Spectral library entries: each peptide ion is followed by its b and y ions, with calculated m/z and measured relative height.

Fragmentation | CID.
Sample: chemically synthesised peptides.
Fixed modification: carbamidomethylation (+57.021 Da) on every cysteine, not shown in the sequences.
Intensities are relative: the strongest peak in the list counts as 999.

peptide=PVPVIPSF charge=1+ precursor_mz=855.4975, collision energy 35
peak 294.181 I=40 "b3+"
peak 350.171 I=220 "y3+"
peak 393.250 I=180 "b4+"
peak 463.255 I=70 "y4+"
peak 506.334 I=999 "b5+"
peak 603.386 I=40 "b6+"
peak 659.376 I=689 "y6+"
peak 690.419 I=160 "b7+"

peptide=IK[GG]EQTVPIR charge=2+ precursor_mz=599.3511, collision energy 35
peak 175.119 I=30 "y1+"
peak 242.666 I=50 "y4++"
peak 288.203 I=20 "y2+"
peak 356.229 I=130 "b2+"
peak 357.219 I=20 "y6++"
peak 385.256 I=999 "y3+"
peak 421.740 I=20 "y7++"
peak 455.753 I=20 "b7++"
peak 484.324 I=160 "y4+"
peak 485.272 I=240 "b3+"
peak 512.295 I=10 "b8++"
peak 542.809 I=270 "y8++"
peak 585.372 I=140 "y5+"
peak 613.330 I=30 "b4+"
peak 713.430 I=190 "y6+"
peak 714.378 I=90 "b5+"
peak 813.446 I=519 "b6+"
peak 842.473 I=699 "y7+"
peak 910.499 I=20 "b7+"
peak 1023.583 I=50 "b8+"
peak 1084.611 I=10 "y8+"

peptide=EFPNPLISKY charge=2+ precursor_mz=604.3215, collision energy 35
peak 182.081 I=40 "y1+"
peak 277.118 I=70 "b2+"
peak 310.176 I=70 "y2+"
peak 397.208 I=659 "y3+"
peak 466.266 I=999 "y8++"
peak 488.214 I=10 "b4+"
peak 510.292 I=180 "y4+"
peak 513.785 I=30 "b9++"
peak 539.800 I=50 "y9++"
peak 623.376 I=20 "y5+"
peak 698.351 I=20 "b6+"
peak 720.429 I=310 "y6+"
peak 811.435 I=80 "b7+"
peak 834.472 I=30 "y7+"
peak 898.467 I=20 "b8+"
peak 931.525 I=340 "y8+"
peak 1026.562 I=20 "b9+"

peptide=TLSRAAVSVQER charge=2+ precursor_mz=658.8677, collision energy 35
peak 215.139 I=30 "b2+"
peak 304.162 I=61 "y2+"
peak 430.235 I=61 "y8++"
peak 432.220 I=91 "y3+"
peak 443.261 I=151 "b9++"
peak 458.272 I=272 "b4+"
peak 508.286 I=121 "y9++"
peak 529.309 I=61 "b5+"
peak 531.289 I=121 "y4+"
peak 551.802 I=182 "y10++"
peak 571.812 I=91 "b11++"
peak 600.346 I=242 "b6+"
peak 608.344 I=91 "y11++"
peak 618.321 I=666 "y5+"
peak 699.415 I=424 "b7+"
peak 717.389 I=333 "y6+"
peak 786.447 I=182 "b8+"
peak 788.426 I=515 "y7+"
peak 859.463 I=969 "y8+"
peak 885.515 I=484 "b9+"
peak 1013.574 I=333 "b10+"
peak 1142.616 I=999 "b11+"

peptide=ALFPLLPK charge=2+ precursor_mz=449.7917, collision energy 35
peak 185.128 I=310 "b2+"
peak 244.166 I=70 "y2+"
peak 332.197 I=220 "b3+"
peak 357.731 I=559 "y6++"
peak 414.273 I=30 "y7++"
peak 567.386 I=549 "y5+"
peak 655.418 I=80 "b6+"
peak 714.455 I=999 "y6+"

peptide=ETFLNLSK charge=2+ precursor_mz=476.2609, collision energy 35
peak 147.113 I=333 "y1+"
peak 231.098 I=309 "b2+"
peak 234.145 I=999 "y2+"
peak 287.682 I=119 "y5++"
peak 347.229 I=999 "y3+"
peak 361.216 I=190 "y6++"
peak 378.166 I=167 "b3+"
peak 411.740 I=357 "y7++"
peak 461.272 I=690 "y4+"
peak 491.250 I=48 "b4+"
peak 574.356 I=143 "y5+"
peak 605.293 I=547 "b5+"
peak 718.377 I=357 "b6+"
peak 721.424 I=48 "y6+"
peak 805.409 I=761 "b7+"
peak 822.472 I=119 "y7+"

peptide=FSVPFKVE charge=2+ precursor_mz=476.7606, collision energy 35
peak 148.060 I=10 "y1+"
peak 235.108 I=80 "b2+"
peak 247.129 I=20 "y2+"
peak 310.176 I=30 "y5++"
peak 334.176 I=80 "b3+"
peak 359.710 I=170 "y6++"
peak 375.224 I=20 "y3+"
peak 403.234 I=20 "b7++"
peak 431.229 I=70 "b4+"
peak 522.292 I=10 "y4+"
peak 619.345 I=999 "y5+"
peak 706.392 I=10 "b6+"
peak 718.413 I=110 "y6+"
peak 805.461 I=40 "b7+"

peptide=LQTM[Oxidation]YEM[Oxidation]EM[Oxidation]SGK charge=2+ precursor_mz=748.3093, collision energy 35
peak 242.150 I=130 "b2+"
peak 291.166 I=70 "y3+"
peak 343.198 I=60 "b3+"
peak 438.202 I=80 "y4+"
peak 490.233 I=50 "b4+"
peak 503.696 I=10 "y8++"
peak 567.244 I=90 "y5+"
peak 577.214 I=30 "y9++"
peak 627.738 I=559 "y10++"
peak 653.296 I=60 "b5+"
peak 691.767 I=110 "y11++"
peak 714.280 I=180 "y6+"
peak 782.339 I=40 "b6+"
peak 843.322 I=240 "y7+"
peak 929.374 I=40 "b7+"
peak 1006.386 I=450 "y8+"
peak 1058.417 I=40 "b8+"
peak 1153.421 I=300 "y9+"
peak 1205.452 I=90 "b9+"
peak 1254.469 I=999 "y10+"
peak 1292.484 I=40 "b10+"
peak 1349.506 I=30 "b11+"

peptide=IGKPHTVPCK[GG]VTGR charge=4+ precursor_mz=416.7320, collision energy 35
peak 171.113 I=20 "b2+"
peak 175.119 I=20 "y1+"
peak 216.632 I=10 "y4++"
peak 225.470 I=20 "y5+++"
peak 232.140 I=80 "y2+"
peak 267.163 I=20 "b5++"
peak 299.208 I=60 "b3+"
peak 311.164 I=10 "y7+++"
peak 317.687 I=90 "b6++"
peak 333.188 I=689 "y3+"
peak 344.187 I=40 "y8+++"
peak 367.221 I=180 "b7++"
peak 396.261 I=20 "b4+"
peak 432.257 I=300 "y4+"
peak 444.580 I=460 "b11+++"
peak 455.907 I=30 "y11+++"
peak 466.243 I=250 "y7++"
peak 478.262 I=60 "b12+++"
peak 495.763 I=130 "b9++"
peak 497.270 I=10 "b13+++"
peak 498.605 I=100 "y12+++"
peak 515.777 I=50 "y8++"
peak 517.612 I=999 "y13+++"
peak 533.319 I=30 "b5+"
peak 566.301 I=20 "y9++"
peak 616.832 I=100 "b10++"
peak 634.367 I=20 "b6+"
peak 674.394 I=40 "y5+"
peak 683.356 I=70 "y11++"
peak 733.436 I=70 "b7+"

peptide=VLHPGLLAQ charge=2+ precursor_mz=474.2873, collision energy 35
peak 147.076 I=290 "y1+"
peak 213.160 I=70 "b2+"
peak 218.114 I=270 "y2+"
peak 252.650 I=20 "b5++"
peak 309.192 I=10 "b6++"
peak 331.198 I=140 "y3+"
peak 350.219 I=270 "b3+"
peak 365.734 I=40 "b7++"
peak 368.211 I=90 "y7++"
peak 401.253 I=230 "b8++"
peak 424.753 I=50 "y8++"
peak 444.282 I=40 "y4+"
peak 447.271 I=40 "b4+"
peak 501.303 I=20 "y5+"
peak 504.293 I=30 "b5+"
peak 598.356 I=270 "y6+"
peak 617.377 I=280 "b6+"
peak 730.461 I=500 "b7+"
peak 735.415 I=160 "y7+"
peak 801.498 I=999 "b8+"
peak 848.499 I=10 "y8+"

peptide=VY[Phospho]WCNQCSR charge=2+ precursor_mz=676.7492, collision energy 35
peak 262.151 I=170 "y2+"
peak 275.624 I=20 "y4++"
peak 343.105 I=559 "b2+"
peak 412.661 I=20 "y6++"
peak 422.182 I=200 "y3+"
peak 505.700 I=120 "y7++"
peak 529.185 I=190 "b3+"
peak 550.240 I=140 "y4+"
peak 627.215 I=250 "y8++"
peak 664.283 I=330 "y5+"
peak 689.215 I=70 "b4+"
peak 803.258 I=80 "b5+"
peak 824.314 I=250 "y6+"
peak 931.317 I=100 "b6+"
peak 1010.393 I=999 "y7+"
peak 1091.347 I=40 "b7+"
peak 1178.380 I=50 "b8+"
peak 1253.423 I=20 "y8+"